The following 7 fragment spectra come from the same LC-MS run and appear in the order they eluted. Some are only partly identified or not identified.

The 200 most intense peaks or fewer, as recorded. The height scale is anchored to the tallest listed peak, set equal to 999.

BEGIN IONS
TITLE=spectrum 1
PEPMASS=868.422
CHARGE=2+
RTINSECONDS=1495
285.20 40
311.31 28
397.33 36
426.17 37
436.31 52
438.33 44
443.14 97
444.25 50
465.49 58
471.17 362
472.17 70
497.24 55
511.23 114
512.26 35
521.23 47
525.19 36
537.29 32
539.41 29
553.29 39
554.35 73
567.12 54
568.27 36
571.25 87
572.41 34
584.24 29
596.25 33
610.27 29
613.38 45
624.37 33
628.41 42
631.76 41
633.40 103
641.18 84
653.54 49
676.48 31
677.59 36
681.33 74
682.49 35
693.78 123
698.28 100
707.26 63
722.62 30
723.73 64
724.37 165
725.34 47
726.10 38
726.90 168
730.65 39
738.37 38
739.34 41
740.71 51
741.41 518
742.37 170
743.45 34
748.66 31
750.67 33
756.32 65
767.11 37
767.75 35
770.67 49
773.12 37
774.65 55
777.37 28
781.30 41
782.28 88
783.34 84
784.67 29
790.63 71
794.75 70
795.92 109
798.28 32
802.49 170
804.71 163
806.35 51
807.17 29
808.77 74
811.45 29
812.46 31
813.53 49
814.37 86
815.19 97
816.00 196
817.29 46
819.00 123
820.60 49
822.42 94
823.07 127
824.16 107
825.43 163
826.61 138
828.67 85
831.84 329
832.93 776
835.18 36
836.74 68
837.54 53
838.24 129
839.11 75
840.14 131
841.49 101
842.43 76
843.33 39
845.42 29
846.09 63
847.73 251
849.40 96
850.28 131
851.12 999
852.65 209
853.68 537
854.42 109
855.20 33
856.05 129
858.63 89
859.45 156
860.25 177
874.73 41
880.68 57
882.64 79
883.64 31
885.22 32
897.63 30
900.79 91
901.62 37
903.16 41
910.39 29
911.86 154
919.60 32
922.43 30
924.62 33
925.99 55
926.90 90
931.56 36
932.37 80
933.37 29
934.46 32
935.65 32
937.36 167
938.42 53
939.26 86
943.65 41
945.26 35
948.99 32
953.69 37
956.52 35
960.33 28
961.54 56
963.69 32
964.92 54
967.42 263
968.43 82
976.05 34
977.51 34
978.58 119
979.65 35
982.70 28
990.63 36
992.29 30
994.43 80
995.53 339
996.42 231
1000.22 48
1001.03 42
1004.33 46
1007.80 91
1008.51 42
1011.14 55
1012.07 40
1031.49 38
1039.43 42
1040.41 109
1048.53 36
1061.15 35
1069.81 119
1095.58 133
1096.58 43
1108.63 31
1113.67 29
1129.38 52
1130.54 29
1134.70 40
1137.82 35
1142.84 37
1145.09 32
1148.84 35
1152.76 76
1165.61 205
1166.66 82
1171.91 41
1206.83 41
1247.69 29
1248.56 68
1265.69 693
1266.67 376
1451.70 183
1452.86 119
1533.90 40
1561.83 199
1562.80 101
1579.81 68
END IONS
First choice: GARGEP(ox)GPSGLP(ox)GPP(ox)GER - 70%
Assignments: y(5) (571.25), y(6) (628.41), y(7) (741.41), y(8) (854.42), y(11) (1095.58), y(13) (1265.69), y(13)++ (633.40), y(15) (1451.70), y(16)++ (804.71), y(17)++ (840.14), b(3) (285.20), b(5) (471.17), b(6) (584.24), b(8) (738.37), b(9) (825.43), b(11) (995.53), b(12) (1108.63), b(13) (1165.61), b(17) (1561.83), y(5)-H2O (553.29), y(5)-NH3 (554.35), y(7)-NH3 (724.37), b(11)-H2O (977.51), b(11)-NH3 (978.58), a(7) (613.38), p-H2O++ (859.45), b(5) 13C (472.17), y(5) 13C (572.41), y(7)-NH3 13C (725.34), y(7) 13C (742.37), b(11)-NH3 13C (979.65), b(11) 13C (996.42), y(11) 13C (1096.58), b(13) 13C (1166.66), y(13) 13C (1266.67), y(15) 13C (1452.86), b(17) 13C (1562.80)

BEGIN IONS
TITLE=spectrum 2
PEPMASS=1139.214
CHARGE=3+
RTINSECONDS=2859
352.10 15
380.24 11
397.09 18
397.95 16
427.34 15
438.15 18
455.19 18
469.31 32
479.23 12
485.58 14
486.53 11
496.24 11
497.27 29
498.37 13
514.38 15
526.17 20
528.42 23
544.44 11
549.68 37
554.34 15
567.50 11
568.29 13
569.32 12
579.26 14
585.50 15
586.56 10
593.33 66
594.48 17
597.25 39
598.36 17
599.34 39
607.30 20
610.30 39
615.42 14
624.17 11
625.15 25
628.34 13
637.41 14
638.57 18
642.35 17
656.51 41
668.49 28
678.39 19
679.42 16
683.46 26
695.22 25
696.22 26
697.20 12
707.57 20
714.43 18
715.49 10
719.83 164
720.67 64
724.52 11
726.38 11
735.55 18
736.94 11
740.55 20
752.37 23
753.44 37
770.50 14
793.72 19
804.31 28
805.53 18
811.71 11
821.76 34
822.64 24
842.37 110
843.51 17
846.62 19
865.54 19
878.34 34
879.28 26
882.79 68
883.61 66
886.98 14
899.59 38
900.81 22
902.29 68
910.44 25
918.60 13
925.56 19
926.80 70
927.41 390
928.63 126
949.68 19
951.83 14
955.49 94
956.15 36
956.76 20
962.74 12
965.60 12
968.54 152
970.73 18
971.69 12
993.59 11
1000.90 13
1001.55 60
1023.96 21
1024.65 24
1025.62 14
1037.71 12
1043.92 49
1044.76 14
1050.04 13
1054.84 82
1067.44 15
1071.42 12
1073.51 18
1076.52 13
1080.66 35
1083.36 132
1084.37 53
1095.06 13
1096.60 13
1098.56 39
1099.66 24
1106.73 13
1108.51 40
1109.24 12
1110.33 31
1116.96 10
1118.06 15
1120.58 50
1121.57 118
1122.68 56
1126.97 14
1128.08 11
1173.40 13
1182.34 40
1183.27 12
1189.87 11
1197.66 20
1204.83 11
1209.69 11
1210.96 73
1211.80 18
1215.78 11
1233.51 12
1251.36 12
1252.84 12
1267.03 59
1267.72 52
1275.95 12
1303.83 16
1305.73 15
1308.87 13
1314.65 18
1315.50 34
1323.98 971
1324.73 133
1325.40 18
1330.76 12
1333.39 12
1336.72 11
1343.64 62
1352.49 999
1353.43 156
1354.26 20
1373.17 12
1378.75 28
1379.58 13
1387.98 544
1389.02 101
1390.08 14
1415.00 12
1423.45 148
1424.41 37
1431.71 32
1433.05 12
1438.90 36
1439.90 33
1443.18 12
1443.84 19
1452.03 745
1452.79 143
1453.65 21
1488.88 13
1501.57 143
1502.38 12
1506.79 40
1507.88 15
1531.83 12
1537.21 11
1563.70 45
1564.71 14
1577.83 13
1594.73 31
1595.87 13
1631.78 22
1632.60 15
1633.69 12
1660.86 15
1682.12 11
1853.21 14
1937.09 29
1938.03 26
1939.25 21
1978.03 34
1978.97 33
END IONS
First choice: GNDGAVGAAGP(ox)P(ox)GPTGPTGPP(ox)GFP(ox)GAVGAKGEAGPQGAR - 70%
Assignments: y(5) (528.42), y(7) (656.51), y(9) (842.37), y(12) (1098.56), y(13) (1197.66), y(13)++ (599.34), y(16) (1438.90), y(16)++ (719.83), y(20)++ (927.41), y(21)++ (955.49), y(23)++ (1054.84), y(24)++ (1083.36), y(26)++ (1182.34), y(28)++ (1267.03), y(29)++ (1323.98), y(30)++ (1352.49), y(31)++ (1387.98), y(32)++ (1423.45), y(33)++ (1452.03), y(34)++ (1501.57), b(18) (1506.79), b(19) (1563.70), b(23) (1978.03), b(6)-NH3 (497.27), b(9)-H2O (695.22), b(9)-NH3 (696.22), b(10)-H2O (752.37), y(33)+++ or a(12) (968.54), b(6)-NH3 13C (498.37), b(9)-NH3 13C (697.20), y(9) 13C (843.51), y(12) 13C (1099.66), y(16) 13C (1439.90), b(18) 13C (1507.88), b(19) 13C (1564.71), b(23) 13C (1978.97)

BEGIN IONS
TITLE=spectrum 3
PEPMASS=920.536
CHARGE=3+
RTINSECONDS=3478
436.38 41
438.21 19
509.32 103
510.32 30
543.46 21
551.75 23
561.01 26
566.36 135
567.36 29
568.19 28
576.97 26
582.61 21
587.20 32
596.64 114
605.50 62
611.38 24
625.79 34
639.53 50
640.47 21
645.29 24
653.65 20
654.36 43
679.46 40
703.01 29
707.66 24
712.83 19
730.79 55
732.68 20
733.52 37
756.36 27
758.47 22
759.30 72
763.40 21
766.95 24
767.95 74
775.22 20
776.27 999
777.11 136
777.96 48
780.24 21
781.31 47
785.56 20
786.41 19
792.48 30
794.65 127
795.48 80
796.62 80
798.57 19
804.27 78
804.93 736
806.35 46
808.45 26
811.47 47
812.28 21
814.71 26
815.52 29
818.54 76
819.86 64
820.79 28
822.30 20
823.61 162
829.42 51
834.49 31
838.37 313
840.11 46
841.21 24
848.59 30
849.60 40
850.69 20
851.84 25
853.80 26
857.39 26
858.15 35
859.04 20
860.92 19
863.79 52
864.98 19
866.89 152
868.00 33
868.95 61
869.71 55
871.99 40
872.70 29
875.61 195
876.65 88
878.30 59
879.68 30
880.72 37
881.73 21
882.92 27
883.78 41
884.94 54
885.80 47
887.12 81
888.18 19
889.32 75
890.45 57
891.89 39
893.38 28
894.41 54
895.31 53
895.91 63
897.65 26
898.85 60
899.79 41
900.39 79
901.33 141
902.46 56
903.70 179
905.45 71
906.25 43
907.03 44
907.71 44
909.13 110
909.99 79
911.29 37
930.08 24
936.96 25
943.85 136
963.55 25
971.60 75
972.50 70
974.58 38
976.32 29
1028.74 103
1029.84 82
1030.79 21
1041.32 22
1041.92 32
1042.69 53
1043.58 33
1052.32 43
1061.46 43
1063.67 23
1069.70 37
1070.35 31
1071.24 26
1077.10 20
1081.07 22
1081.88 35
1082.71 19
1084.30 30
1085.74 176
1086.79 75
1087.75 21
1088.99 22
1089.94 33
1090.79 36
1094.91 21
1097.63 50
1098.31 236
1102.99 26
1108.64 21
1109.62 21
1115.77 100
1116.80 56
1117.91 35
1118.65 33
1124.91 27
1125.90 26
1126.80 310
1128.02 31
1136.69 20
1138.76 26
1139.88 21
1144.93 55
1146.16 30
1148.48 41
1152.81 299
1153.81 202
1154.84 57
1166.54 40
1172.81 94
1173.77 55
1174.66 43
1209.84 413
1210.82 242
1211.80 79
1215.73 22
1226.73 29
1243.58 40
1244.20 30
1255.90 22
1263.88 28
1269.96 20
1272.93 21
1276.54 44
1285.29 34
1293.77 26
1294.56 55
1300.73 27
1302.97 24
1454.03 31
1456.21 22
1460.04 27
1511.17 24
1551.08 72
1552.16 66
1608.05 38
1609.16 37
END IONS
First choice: not identified

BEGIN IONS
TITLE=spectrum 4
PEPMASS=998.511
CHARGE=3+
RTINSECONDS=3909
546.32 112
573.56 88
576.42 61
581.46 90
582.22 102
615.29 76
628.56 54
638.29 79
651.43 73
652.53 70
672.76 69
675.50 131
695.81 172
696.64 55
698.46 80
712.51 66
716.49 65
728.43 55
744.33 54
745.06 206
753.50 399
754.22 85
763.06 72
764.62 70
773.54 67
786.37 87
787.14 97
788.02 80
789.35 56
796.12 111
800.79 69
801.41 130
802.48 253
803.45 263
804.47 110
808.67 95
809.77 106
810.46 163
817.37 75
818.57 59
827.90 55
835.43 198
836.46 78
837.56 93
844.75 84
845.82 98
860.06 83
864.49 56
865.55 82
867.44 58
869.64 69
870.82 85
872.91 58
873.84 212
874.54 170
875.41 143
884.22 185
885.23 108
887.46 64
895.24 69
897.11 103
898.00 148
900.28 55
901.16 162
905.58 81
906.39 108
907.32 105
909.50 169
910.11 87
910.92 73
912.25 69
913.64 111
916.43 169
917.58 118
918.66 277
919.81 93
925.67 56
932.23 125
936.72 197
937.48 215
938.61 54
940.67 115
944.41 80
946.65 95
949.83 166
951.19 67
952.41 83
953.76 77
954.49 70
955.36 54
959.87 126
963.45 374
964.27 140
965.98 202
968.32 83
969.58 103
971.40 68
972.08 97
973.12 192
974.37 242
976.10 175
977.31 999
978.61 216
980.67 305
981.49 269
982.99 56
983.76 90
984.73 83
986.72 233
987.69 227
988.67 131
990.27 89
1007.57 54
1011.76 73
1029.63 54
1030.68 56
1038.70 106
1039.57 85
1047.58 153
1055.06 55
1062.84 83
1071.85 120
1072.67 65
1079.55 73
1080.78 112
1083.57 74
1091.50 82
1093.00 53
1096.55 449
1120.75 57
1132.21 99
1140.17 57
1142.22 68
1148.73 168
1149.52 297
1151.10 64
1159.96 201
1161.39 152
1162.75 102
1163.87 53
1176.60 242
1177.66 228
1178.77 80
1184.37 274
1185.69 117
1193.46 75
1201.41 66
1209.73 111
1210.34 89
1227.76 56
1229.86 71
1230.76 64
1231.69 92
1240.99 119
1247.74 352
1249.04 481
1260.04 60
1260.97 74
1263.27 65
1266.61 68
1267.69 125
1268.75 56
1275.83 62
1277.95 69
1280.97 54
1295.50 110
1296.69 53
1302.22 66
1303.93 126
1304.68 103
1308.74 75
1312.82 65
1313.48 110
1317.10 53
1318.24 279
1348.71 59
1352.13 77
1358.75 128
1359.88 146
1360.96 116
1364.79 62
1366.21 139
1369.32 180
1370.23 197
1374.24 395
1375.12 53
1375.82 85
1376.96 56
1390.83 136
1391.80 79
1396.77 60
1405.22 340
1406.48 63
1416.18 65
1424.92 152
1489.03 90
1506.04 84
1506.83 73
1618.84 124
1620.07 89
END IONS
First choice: (cam)-KALQEAHQQALDDLQAEEDKVNTLTK - 45%; alternatively K(cam)ALQEAHQQALDDLQAEEDKVNTLTK - 25%
Assignments (best match): y(5) (576.42), y(7) (803.45), y(9) (1047.58), y(10) (1176.60), y(11) (1247.74), y(13)++ (745.06), y(14)++ (802.48), y(15)++ (860.06), y(20)++ (1148.73), y(21)++ (1184.37), y(22)++ (1249.04), y(24)++ (1369.32), b(6) (698.46), b(7) (835.43), b(8) (963.45), b(9) (1091.50), b(12)++ (695.81), b(13)++ (753.50), b(14) (1618.84), b(16)++ (909.50), b(18)++ (1038.70), b(21)++ (1209.73), b(22)++ (1266.61), b(23)++ (1317.10), y(16)++ or b(24)+++ (916.43), y(7) 13C (804.47), b(7) 13C (836.46), b(8) 13C (964.27), y(10) 13C (1177.66)

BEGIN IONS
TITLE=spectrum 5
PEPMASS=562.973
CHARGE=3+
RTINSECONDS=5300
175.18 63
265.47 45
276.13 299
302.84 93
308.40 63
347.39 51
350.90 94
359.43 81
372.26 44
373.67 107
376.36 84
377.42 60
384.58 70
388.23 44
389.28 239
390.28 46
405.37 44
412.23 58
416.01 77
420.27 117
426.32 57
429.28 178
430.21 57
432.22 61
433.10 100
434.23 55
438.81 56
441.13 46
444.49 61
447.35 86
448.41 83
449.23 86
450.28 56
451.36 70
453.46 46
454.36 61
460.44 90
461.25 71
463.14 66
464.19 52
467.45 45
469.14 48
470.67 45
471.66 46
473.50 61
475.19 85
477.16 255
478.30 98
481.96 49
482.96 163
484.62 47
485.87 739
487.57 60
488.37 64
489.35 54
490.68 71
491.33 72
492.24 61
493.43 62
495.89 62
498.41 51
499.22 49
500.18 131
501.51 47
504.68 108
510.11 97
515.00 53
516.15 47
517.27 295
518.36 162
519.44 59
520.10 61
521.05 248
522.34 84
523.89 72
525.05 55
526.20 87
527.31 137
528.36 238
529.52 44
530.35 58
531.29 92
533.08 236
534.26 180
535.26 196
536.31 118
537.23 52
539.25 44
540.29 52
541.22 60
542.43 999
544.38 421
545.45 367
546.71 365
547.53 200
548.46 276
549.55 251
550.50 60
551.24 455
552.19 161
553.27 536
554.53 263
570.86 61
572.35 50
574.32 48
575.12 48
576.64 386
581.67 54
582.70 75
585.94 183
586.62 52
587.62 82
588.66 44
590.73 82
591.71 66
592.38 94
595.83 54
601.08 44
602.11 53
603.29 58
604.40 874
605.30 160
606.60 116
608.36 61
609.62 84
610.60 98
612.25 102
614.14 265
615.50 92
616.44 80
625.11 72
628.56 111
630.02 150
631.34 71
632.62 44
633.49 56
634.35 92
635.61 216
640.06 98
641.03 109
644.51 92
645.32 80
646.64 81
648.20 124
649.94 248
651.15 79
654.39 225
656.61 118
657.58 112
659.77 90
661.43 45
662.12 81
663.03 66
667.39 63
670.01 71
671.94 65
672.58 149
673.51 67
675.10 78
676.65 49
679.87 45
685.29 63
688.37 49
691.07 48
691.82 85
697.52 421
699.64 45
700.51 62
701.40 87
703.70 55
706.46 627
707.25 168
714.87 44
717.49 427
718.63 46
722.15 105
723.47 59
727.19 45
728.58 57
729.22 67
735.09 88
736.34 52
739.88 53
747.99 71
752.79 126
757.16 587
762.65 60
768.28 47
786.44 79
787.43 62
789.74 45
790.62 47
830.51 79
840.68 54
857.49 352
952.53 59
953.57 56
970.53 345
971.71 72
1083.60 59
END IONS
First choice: (carb)-QLDEKEALISQLTR - 85%
Modified residues: carbamylation on the N-terminus; Molecular formula: C71H123N21O26; Cleavages seen: 9 of 13; Organism: Mus musculus
Assignments: y(1) (175.18), y(2) (276.13), y(3) (389.28), y(4) (517.27), y(5) (604.40), y(5)++ (302.84), y(6) (717.49), y(6)++ (359.43), y(7) (830.51), y(11)++ (644.51), b(6) (786.44), b(7) (857.49), b(7)++ (429.28), b(8) (970.53), b(8)++ (485.87), b(9) (1083.60), b(9)++ (542.43), b(10)++ (585.94), b(11)++ (649.94), b(12)++ (706.46), b(13)++ (757.16), b(12)-H2O++ (697.52), y(3) 13C (390.28), y(5) 13C (605.30), y(6) 13C (718.63), b(8) 13C (971.71)

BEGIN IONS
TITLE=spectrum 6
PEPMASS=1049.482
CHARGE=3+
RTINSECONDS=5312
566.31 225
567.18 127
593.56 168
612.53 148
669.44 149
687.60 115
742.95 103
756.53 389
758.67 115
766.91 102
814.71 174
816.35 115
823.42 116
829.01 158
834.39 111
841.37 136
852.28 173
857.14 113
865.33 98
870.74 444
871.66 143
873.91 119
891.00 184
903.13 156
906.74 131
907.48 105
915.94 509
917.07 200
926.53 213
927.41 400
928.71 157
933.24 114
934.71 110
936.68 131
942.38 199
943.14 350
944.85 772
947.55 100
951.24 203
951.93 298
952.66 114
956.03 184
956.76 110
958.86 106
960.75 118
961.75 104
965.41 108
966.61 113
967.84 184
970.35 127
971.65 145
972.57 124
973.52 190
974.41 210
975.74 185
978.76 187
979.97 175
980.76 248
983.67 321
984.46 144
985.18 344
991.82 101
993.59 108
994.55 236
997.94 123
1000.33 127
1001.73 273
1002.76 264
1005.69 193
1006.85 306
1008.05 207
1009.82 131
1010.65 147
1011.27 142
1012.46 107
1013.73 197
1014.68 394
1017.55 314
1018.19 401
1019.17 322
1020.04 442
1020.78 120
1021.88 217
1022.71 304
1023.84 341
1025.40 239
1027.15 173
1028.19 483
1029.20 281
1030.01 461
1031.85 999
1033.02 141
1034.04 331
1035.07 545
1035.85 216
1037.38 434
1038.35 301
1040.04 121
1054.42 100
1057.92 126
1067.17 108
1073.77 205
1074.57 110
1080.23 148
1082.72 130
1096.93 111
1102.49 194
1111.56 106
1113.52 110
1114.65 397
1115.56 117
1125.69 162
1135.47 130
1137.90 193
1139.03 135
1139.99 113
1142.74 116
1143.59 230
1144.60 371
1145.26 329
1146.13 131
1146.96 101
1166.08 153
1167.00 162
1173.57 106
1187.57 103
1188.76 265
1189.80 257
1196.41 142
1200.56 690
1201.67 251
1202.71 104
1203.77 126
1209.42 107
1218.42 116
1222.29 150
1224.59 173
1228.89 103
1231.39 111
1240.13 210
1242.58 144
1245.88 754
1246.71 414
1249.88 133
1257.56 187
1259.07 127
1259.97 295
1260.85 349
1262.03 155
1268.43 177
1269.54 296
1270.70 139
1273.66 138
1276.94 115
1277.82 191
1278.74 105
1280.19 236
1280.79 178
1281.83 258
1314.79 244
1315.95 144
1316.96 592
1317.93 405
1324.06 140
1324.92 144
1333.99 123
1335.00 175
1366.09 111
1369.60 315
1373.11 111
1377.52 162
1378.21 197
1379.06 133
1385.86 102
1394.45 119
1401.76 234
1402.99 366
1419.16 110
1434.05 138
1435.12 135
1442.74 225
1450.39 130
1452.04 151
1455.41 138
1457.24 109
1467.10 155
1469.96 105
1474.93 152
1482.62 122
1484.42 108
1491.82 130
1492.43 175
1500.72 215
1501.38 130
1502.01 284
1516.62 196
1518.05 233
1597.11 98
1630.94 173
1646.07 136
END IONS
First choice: LTEDEVEK(cam)LMAGQEDSNGC(cam)INYEAFVK - 35%; alternatively LTEDEVE(cam)KLMAGQEDSNGC(cam)INYEAFVK - 10%; alternatively LTEDEVEKLM(cam)AGQEDSNGC(cam)INYEAFVK - 5%; alternatively LTED(cam)EVEKLMAGQEDSNGC(cam)INYEAFVK - 5%
Assignments (best match): y(5) (593.56), y(6) (756.53), y(7) (870.74), y(8) (983.67), y(9) (1143.59), y(10) (1200.56), y(11) (1314.79), y(12) (1401.76), y(16)++ (915.94), b(8) (1001.73), b(9) (1114.65), b(10) (1245.88), b(11) (1316.96), b(14) (1630.94), b(19)++ (1082.72), b(21)++ (1196.41), b(22)++ (1277.82), b(6) or b(12)++ (687.60), y(19)++ or b(19)-H2O++ (1073.77), y(7) 13C (871.66), b(9) 13C (1115.56), y(10) 13C (1201.67), b(10) 13C (1246.71), y(11) 13C (1315.95), b(11) 13C (1317.93)

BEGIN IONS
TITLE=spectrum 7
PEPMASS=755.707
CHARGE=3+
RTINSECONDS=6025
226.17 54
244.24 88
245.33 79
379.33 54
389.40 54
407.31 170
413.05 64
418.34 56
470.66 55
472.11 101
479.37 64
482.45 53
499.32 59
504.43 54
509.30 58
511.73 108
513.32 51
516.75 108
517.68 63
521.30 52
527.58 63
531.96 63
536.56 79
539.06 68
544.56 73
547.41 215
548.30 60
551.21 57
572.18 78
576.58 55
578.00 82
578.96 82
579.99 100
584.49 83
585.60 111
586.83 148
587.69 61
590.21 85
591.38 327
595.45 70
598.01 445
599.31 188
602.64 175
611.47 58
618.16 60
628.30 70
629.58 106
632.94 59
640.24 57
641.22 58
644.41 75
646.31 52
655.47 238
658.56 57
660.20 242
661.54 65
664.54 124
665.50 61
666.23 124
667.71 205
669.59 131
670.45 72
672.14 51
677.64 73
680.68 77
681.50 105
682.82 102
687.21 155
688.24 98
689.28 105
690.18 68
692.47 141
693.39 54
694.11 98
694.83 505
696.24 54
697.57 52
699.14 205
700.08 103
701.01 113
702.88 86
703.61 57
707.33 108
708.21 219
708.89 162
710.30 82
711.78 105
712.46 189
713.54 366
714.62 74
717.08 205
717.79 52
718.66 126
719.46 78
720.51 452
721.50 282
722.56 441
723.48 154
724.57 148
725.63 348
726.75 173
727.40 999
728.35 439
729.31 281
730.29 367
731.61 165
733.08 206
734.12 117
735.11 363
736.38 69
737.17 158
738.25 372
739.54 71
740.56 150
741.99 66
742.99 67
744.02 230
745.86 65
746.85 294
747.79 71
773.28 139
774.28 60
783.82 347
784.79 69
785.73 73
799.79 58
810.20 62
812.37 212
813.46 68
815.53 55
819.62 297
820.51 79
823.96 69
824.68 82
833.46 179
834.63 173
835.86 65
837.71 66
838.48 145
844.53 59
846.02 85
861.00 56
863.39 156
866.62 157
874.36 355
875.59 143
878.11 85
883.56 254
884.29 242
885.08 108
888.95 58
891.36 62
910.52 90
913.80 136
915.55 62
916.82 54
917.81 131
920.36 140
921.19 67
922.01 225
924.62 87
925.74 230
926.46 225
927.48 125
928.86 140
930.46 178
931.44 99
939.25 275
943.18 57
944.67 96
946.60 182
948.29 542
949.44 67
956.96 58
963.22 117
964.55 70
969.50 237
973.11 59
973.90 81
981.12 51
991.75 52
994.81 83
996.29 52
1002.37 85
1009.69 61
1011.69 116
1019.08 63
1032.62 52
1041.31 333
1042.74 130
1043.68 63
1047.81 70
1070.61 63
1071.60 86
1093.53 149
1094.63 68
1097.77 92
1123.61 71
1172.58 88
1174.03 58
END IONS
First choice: SPWEQAIGSDPELLEALYPK + a sodium ion in place of a proton (+21.982 Da) (site open) - 90%
Organism: Mus musculus
Assignments: y(2) (244.24), y(3) (407.31), y(5) (591.38), y(6) (720.51), y(7) (833.46), y(8) (946.60), y(9) (1097.77), y(10)++ (598.01), y(11)++ (655.47), y(13)++ (727.40), y(14)++ (783.82), y(15)++ (819.62), y(16)++ (883.56), y(17)++ (948.29), y(18)++ (1041.31), b(5) (628.30), b(7) (812.37), b(10) (1071.60), b(13)++ (717.08), b(18)++ (1011.69), y(12)++ or b(6) (699.14), b(7) 13C (813.46)

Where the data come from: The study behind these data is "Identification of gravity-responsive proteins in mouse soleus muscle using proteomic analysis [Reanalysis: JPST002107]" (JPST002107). Organism: Mus musculus. The sample: strain: C57BL/6J; material: soleus muscle; treatment: hindlimb unloading. Digestion enzyme: trypsin. Acquired on LTQ Orbitrap Elite. The fragment scans are low resolution (about ±0.5 m/z).